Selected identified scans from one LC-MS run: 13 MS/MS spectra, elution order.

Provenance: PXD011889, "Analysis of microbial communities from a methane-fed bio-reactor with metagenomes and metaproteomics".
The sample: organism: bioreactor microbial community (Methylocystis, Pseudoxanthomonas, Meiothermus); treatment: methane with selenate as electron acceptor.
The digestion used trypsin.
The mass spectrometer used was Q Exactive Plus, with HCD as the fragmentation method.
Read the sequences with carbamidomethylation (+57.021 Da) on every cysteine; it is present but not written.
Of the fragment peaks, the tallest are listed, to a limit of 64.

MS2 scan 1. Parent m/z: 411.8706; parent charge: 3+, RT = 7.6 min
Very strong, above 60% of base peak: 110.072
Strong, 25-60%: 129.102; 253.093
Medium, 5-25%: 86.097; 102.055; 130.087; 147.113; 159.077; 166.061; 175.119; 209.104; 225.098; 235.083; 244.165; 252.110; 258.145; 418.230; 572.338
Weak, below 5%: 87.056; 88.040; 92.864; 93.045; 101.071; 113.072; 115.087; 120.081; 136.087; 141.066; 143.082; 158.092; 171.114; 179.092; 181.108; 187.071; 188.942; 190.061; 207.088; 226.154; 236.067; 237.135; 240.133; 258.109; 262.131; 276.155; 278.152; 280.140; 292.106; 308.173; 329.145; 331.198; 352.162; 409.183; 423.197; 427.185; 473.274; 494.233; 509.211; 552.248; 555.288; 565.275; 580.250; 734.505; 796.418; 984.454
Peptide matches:
1) NHGEAAVHAAEK - 99%
Modified residues: none
Calculated mass: 1232.5898 Da
Mass error: +0.1 ppm
Stretches of unproven order: N1-H2, G3-A5
Fragment annotation: {"147.113": "y1", "276.155": "y2", "418.230": "y4", "555.288": "y5", "252.110": "b2", "509.211": "b5", "580.250": "b6", "129.102": "y1-H2O", "130.087": "y1-NH3", "258.145": "y2-H2O", "235.083": "b2-NH3", "292.106": "b3-NH3", "87.056": "a1", "115.087": "internal AA-CO", "143.082": "internal AA", "159.077": "internal GE-CO", "171.114": "internal AV", "181.108": "internal HA-CO", "187.071": "internal GE", "209.104": "internal HA", "237.135": "internal VH", "258.109": "internal GEA", "280.140": "internal HAA", "308.173": "internal AVH", "329.145": "internal GEAA", "409.183": "internal HAAE", "102.055": "imm(E)", "110.072": "imm(H)"}

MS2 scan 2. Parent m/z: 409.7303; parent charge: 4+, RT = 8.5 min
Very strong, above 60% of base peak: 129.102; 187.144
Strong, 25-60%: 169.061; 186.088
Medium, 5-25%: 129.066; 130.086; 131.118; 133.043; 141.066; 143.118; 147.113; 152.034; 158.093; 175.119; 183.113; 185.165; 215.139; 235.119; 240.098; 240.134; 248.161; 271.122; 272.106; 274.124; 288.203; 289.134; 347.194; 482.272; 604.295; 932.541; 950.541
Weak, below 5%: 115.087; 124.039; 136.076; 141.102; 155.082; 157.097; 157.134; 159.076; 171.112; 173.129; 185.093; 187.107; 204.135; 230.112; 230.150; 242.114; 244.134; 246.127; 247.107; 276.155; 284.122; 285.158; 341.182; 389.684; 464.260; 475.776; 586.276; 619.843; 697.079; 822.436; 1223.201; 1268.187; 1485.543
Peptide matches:
1) GQVLCKPGSVKPHTK - 99%
Modified residues: only the fixed ones
Calculated mass: 1634.8926 Da
Mass error: -0.3 ppm
Stretches of unproven order: G1-Q2, C5-K6, P7-K11, P12-H13
Fragment annotation: {"147.113": "y1", "248.161": "y2", "482.272": "y4", "950.541": "y9", "475.776": "y9 2+", "619.843": "y11 2+", "186.088": "b2", "285.158": "b3", "129.102": "y1-H2O", "130.086": "y1-NH3", "230.150": "y2-H2O", "464.260": "y4-H2O", "932.541": "y9-H2O", "169.061": "b2-NH3", "822.436": "b8-H2O", "158.093": "a2", "242.114": "internal PGS", "341.182": "internal PGSV", "133.043": "imm(C(cam))"}

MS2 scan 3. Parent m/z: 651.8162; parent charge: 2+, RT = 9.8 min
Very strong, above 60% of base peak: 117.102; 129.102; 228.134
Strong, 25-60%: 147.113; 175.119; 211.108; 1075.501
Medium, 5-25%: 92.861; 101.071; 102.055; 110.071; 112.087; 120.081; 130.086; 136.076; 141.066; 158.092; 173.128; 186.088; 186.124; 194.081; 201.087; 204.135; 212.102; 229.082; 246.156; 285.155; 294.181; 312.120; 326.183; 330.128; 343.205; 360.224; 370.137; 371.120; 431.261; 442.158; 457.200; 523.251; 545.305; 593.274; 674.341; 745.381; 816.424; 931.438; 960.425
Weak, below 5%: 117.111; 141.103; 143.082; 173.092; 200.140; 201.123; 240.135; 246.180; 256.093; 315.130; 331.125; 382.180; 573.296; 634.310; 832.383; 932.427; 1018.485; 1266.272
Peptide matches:
1) VQGSDAAENANVK - 99%
Modified residues: none
Calculated mass: 1301.6212 Da
Mass error: -2.5 ppm
Stretches of unproven order: V1-Q2
Fragment annotation: {"147.113": "y1", "246.180": "y2", "360.224": "y3", "431.261": "y4", "545.305": "y5", "674.341": "y6", "745.381": "y7", "816.424": "y8", "931.438": "y9", "1018.485": "y10", "1075.501": "y11", "228.134": "b2", "285.155": "b3", "129.102": "y1-H2O", "130.086": "y1-NH3", "593.274": "y12-H2O 2+", "211.108": "b2-NH3", "200.140": "a2", "315.130": "internal AEN", "331.125": "internal GSDA", "101.071": "imm(Q)", "102.055": "imm(E)"}

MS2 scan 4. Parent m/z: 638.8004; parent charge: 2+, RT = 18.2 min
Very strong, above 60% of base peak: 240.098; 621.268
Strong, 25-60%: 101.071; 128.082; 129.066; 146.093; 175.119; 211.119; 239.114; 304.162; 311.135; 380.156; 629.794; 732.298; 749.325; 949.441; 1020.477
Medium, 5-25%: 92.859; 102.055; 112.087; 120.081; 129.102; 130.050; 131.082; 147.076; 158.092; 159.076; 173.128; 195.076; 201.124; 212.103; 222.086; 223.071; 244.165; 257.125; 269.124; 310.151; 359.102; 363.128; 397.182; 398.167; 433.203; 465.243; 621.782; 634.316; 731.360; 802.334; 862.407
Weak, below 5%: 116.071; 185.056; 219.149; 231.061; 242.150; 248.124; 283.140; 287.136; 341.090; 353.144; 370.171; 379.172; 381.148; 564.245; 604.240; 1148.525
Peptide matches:
1) QQASIQGMEER - 99%
Modified residues: none
Calculated mass: 1275.5877 Da
Mass error: -1.2 ppm
Stretches of unproven order: none
Fragment annotation: {"175.119": "y1", "304.162": "y2", "433.203": "y3", "564.245": "y4", "621.268": "y5", "311.135": "y5 2+", "749.325": "y6", "862.407": "y7", "949.441": "y8", "1020.477": "y9", "257.125": "b2", "158.092": "y1-NH3", "287.136": "y2-NH3", "604.240": "y5-NH3", "732.298": "y6-NH3", "239.114": "b2-H2O", "240.098": "b2-NH3", "310.151": "b3-H2O", "397.182": "b4-H2O", "398.167": "b4-NH3", "101.071": "a1", "629.794": "parent-H2O 2+", "131.082": "internal AS-CO", "159.076": "internal AS", "173.128": "internal SI-CO", "201.124": "internal SI", "242.150": "internal IQ", "102.055": "imm(E)", "112.087": "imm(R-NH3)"}

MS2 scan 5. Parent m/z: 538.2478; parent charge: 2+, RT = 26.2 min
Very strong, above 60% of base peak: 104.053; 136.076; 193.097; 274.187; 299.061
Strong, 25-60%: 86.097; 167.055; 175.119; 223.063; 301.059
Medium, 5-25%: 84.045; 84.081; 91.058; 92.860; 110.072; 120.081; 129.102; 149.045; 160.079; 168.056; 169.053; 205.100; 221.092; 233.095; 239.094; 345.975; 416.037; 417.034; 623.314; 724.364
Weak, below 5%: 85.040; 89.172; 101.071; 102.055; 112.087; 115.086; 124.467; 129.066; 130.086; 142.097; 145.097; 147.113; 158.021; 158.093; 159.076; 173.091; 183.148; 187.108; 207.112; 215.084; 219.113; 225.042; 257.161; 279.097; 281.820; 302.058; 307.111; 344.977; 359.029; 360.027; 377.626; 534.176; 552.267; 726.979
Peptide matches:
1) GYMTAYDVR - 98%
Modified residues: none
Calculated mass: 1074.4804 Da
Mass error: +0.6 ppm
Stretches of unproven order: G1-Y2, A5-D7
Fragment annotation: {"175.119": "y1", "274.187": "y2", "623.314": "y5", "724.364": "y6", "221.092": "b2", "158.093": "y1-NH3", "257.161": "y2-NH3", "193.097": "a2", "145.097": "internal TA-CO", "173.091": "internal TA", "205.100": "internal MT-CO", "215.084": "internal MT-H2O", "233.095": "internal MT", "279.097": "internal YD", "104.053": "imm(M)", "112.087": "imm(R-NH3)", "136.076": "imm(Y)"}

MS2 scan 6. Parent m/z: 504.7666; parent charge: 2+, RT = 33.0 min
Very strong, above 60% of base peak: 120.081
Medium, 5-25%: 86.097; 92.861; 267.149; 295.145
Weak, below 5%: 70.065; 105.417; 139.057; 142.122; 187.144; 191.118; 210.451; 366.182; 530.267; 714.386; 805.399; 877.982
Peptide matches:
1) FFALGSGPGR - 90%
Modified residues: none
Calculated mass: 1007.5189 Da
Mass error: -0.2 ppm
Stretches of unproven order: G5-R10
Fragment annotation: {"530.267": "y6", "714.386": "y8", "295.145": "b2", "366.182": "b3", "267.149": "a2", "70.065": "imm(P)", "86.097": "imm(L/I)", "120.081": "imm(F)"}

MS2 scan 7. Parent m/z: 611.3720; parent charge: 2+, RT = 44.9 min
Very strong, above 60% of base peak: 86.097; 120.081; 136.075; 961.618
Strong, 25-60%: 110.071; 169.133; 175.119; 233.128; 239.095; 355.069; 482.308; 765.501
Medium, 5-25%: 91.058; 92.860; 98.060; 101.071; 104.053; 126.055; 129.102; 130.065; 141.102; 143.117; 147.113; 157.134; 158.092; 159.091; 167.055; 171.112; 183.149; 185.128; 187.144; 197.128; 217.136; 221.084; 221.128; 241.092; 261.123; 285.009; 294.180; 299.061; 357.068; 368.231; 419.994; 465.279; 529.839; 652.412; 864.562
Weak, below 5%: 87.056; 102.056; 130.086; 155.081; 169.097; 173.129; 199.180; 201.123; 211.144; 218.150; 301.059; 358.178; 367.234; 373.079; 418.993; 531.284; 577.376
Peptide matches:
1) YPPVLGIPPLR - 99%
Modified residues: none
Calculated mass: 1220.7281 Da
Mass error: +1.1 ppm
Stretches of unproven order: G6-I7, P8-L10
Fragment annotation: {"175.119": "y1", "482.308": "y4", "652.412": "y6", "765.501": "y7", "864.562": "y8", "961.618": "y9", "529.839": "y10 2+", "261.123": "b2", "358.178": "b3", "158.092": "y1-NH3", "368.231": "y3-NH3", "465.279": "y4-NH3", "233.128": "a2", "143.117": "internal LG-CO", "169.133": "internal PV-CO", "171.112": "internal LG", "183.149": "internal IP-CO", "197.128": "internal PV", "211.144": "internal IP", "294.180": "internal PPV", "367.234": "internal PVLG", "86.097": "imm(L/I)", "136.075": "imm(Y)"}

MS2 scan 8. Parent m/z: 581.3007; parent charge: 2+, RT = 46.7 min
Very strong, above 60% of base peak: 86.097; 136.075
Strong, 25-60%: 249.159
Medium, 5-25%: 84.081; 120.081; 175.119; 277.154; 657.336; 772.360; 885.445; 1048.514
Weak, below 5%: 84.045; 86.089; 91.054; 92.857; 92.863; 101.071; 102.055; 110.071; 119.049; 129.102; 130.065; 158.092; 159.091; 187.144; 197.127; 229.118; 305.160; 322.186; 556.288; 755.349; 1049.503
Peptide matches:
1) IYLDTSFFR - 99%
Modified residues: none
Calculated mass: 1160.5866 Da
Mass error: +0.2 ppm
Stretches of unproven order: S6-F7
Fragment annotation: {"175.119": "y1", "322.186": "y2", "556.288": "y4", "657.336": "y5", "772.360": "y6", "885.445": "y7", "1048.514": "y8", "277.154": "b2", "158.092": "y1-NH3", "305.160": "y2-NH3", "249.159": "a2", "229.118": "internal LD", "86.097": "imm(L/I)", "120.081": "imm(F)", "136.075": "imm(Y)"}

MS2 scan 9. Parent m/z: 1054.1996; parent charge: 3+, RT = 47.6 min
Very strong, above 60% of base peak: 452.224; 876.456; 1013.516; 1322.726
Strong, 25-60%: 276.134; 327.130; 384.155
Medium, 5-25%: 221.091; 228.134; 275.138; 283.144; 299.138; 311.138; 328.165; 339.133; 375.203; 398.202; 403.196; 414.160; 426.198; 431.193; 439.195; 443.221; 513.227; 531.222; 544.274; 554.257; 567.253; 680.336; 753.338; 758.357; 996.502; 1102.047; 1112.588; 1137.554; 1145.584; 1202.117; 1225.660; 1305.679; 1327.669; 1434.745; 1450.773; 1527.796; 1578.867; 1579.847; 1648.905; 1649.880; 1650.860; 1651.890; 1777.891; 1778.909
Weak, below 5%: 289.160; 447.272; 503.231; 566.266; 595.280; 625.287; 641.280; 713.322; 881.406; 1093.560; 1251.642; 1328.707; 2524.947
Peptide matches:
1) GYYFQLLSPNDVQAQQPVVHPVIDYNR - 90%
Modified residues: none
Calculated mass: 3159.5778 Da
Mass error: -0.3 ppm
Stretches of unproven order: G1-Y2, L6-V18, P21-V22, N26-R27
Fragment annotation: {"289.160": "y2", "452.224": "y3", "567.253": "y4", "680.336": "y5", "876.456": "y7", "1013.516": "y8", "1112.588": "y9", "1251.642": "y22 2+", "221.091": "b2", "384.155": "b3", "531.222": "b4", "503.231": "a4", "327.130": "internal PND", "414.160": "internal SPND", "426.198": "internal PNDV", "439.195": "internal YFQ", "447.272": "internal HPVI", "554.257": "internal PNDVQ"}

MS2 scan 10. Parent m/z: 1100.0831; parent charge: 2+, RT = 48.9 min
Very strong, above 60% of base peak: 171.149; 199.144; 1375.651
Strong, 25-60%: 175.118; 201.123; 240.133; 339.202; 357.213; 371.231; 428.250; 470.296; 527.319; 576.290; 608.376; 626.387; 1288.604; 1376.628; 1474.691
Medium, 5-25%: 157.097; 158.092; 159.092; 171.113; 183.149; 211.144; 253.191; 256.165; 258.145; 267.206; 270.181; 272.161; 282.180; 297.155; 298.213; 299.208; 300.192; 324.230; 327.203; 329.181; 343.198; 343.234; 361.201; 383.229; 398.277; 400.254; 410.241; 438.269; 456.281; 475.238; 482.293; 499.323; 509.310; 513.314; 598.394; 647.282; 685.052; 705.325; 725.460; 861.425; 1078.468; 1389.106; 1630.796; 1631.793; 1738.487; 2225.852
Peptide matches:
1) VVVTGLGVVSPLGCGVETNWR - 99%
Modified residues: only the fixed ones
Calculated mass: 2198.1518 Da
Mass error: -0.1 ppm
Stretches of unproven order: T4-G5, P11-L12, G13-C14, G15-V16
Fragment annotation: {"175.118": "y1", "361.201": "y2", "475.238": "y3", "576.290": "y4", "705.325": "y5", "861.425": "y7", "1078.468": "y9", "1288.604": "y11", "1375.651": "y12", "1474.691": "y13", "1630.796": "y15", "199.144": "b2", "298.213": "b3", "456.281": "b5", "626.387": "b7", "725.460": "b8", "158.092": "y1-NH3", "438.269": "b5-H2O", "608.376": "b7-H2O", "171.149": "a2", "598.394": "a7", "157.097": "internal GV", "171.113": "internal GL", "183.149": "internal PL-CO", "201.123": "internal VT", "211.144": "internal PL", "240.133": "internal VTG-H2O", "256.165": "internal GVV", "258.145": "internal VTG", "270.181": "internal LGV", "272.161": "internal TGL", "282.180": "internal VVT-H2O", "300.192": "internal VVT", "327.203": "internal GLGV", "329.181": "internal TGLG", "343.198": "internal GVVS", "357.213": "internal VVTG", "371.231": "internal VTGL", "383.229": "internal VVSP", "159.092": "imm(W)", "1631.793": "y15 M+1"}

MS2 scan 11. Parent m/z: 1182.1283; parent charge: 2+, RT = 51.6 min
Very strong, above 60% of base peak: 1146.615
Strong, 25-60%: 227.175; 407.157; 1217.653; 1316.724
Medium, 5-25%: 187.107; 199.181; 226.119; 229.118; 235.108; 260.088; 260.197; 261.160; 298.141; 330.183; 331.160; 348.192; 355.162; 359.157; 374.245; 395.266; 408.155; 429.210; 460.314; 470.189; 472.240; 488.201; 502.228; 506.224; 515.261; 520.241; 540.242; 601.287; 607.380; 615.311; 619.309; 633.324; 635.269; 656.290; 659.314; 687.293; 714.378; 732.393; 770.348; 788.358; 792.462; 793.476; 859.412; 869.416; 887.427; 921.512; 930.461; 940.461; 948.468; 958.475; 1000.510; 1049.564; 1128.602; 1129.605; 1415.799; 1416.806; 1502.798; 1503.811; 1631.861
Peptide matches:
1) LLFSGDVESVVAPGAEGQFTVLK - 99%
Modified residues: none
Calculated mass: 2362.2420 Da
Mass error: +0.0 ppm
Stretches of unproven order: S4-D6, E8-S9, G14-A15, G17-Q18, T20-V21, L22-K23
Fragment annotation: {"260.197": "y2", "460.314": "y4", "607.380": "y5", "792.462": "y7", "921.512": "y8", "1049.564": "y10", "1316.724": "y13", "1415.799": "y14", "1631.861": "y16", "227.175": "b2", "374.245": "b3", "633.324": "b6", "732.393": "b7", "948.468": "b9", "1146.615": "b11", "1217.653": "b12", "615.311": "b6-H2O", "714.378": "b7-H2O", "930.461": "b9-H2O", "1128.602": "b11-H2O", "199.181": "a2", "187.107": "internal SV", "226.119": "internal APG", "229.118": "internal VE", "235.108": "internal FS", "260.088": "internal SGD", "261.160": "internal LF", "330.183": "internal LFS-H2O", "348.192": "internal LFS", "355.162": "internal PGAE", "359.157": "internal SGDV", "407.157": "internal FSGD", "540.242": "internal PGAEGQ", "1129.605": "b11-H2O M+1", "1416.806": "y14 M+1"}

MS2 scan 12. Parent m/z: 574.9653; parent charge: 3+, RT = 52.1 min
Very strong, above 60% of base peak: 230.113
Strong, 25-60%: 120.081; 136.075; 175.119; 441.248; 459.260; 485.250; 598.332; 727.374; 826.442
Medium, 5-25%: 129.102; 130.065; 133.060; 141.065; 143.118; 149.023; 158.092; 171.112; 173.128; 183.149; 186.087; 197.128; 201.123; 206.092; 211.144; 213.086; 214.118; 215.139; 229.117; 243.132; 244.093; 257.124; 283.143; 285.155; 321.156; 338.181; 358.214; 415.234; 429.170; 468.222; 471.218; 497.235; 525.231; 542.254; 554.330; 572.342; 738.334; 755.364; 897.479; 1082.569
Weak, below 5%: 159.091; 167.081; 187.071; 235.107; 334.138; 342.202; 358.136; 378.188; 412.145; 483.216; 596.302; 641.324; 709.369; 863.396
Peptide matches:
1) LGGENAVNAAVELFYR - 99%
Modified residues: none
Calculated mass: 1721.8737 Da
Mass error: +0.2 ppm
Stretches of unproven order: L1-G2, G3-N5
Fragment annotation: {"175.119": "y1", "338.181": "y2", "485.250": "y3", "598.332": "y4", "727.374": "y5", "826.442": "y6", "897.479": "y7", "171.112": "b2", "471.218": "b5", "542.254": "b6", "641.324": "b7", "755.364": "b8", "158.092": "y1-NH3", "321.156": "y2-NH3", "468.222": "y3-NH3", "709.369": "y5-H2O", "525.231": "b6-NH3", "738.334": "b8-NH3", "143.118": "a2", "186.087": "internal NA", "187.071": "internal GE", "201.123": "internal VE-CO", "214.118": "internal VN", "215.139": "internal EL-CO", "229.117": "internal VE", "243.132": "internal EL", "244.093": "internal EN", "257.124": "internal NAA", "285.155": "internal NAV", "342.202": "internal VEL", "358.136": "internal GGEN", "120.081": "imm(F)", "136.075": "imm(Y)"}

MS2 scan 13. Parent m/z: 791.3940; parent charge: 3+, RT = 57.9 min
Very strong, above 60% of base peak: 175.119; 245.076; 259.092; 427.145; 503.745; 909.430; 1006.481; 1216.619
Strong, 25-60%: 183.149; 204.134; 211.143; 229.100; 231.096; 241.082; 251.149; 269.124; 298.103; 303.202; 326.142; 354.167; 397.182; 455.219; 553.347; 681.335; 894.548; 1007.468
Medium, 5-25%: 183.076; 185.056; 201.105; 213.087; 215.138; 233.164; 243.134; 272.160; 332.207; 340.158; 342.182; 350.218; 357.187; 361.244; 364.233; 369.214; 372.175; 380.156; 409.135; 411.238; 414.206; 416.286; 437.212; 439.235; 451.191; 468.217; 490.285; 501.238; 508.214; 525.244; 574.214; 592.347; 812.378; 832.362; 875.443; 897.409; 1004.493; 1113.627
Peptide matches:
1) EELFGPGNAQLPLPPMLMFDR - 90%
Modified residues: none
Calculated mass: 2371.1705 Da
Mass error: -4.3 ppm
Stretches of unproven order: F4-L11, P12-L13, L17-M18, F19-D20
Fragment annotation: {"175.119": "y1", "437.212": "y3", "681.335": "y5", "812.378": "y6", "909.430": "y7", "455.219": "y7 2+", "1006.481": "y8", "503.745": "y8 2+", "1216.619": "y10", "259.092": "b2", "372.175": "b3", "241.082": "b2-H2O", "354.167": "b3-H2O", "501.238": "b4-H2O", "897.409": "b9-H2O", "231.096": "a2", "269.124": "internal PGN", "340.158": "internal PGNA", "342.182": "internal PML", "439.235": "internal LPPM", "468.217": "internal PGNAQ"}